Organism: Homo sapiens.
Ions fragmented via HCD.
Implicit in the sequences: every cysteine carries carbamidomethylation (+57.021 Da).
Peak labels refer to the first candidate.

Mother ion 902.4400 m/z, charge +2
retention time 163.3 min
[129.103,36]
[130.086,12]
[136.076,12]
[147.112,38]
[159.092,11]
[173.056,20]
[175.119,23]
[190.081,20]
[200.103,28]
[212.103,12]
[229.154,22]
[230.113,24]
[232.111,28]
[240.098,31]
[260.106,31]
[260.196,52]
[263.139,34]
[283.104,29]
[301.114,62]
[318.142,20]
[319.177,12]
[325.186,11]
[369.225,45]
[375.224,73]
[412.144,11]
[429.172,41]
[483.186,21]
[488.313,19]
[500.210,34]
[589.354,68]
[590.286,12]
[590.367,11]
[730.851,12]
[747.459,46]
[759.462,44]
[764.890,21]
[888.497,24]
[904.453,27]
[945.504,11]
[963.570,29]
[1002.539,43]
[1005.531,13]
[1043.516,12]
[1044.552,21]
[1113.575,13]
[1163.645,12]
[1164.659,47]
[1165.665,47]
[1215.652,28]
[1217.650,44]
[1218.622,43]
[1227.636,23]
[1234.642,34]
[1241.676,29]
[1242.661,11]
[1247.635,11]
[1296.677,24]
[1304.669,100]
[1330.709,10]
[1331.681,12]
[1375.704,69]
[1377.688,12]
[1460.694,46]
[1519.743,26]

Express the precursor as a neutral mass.
The expression (m/z − 1.00728) × 2 evaluates to 1802.865 Da.

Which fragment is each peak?
y1 at 147.112, y2 at 260.196, y3 at 375.224, y4 at 488.313, y5 at 589.354, y7 at 759.462, y8 at 888.497, y9 at 1002.539, y12 at 1304.669, y13 at 1375.704, b2 at 173.056, b3 at 301.114, b4 at 429.172, b5 at 500.210, y1-H2O at 129.103, y1-NH3 at 130.086, y10-NH3 at 1113.575, b3-H2O at 283.104, b4-NH3 at 412.144, b5-NH3 at 483.186, internal-QA at 200.103

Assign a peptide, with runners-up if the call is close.
N(deam)GQQASSQNEGLTIDLK
ID confidence: 0.98
Lower-ranked matches: none close

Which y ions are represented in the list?
y1, y2, y3, y4, y5, y7, y8, y9, y12 and y13.

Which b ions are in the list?
b2, b3, b4 and b5.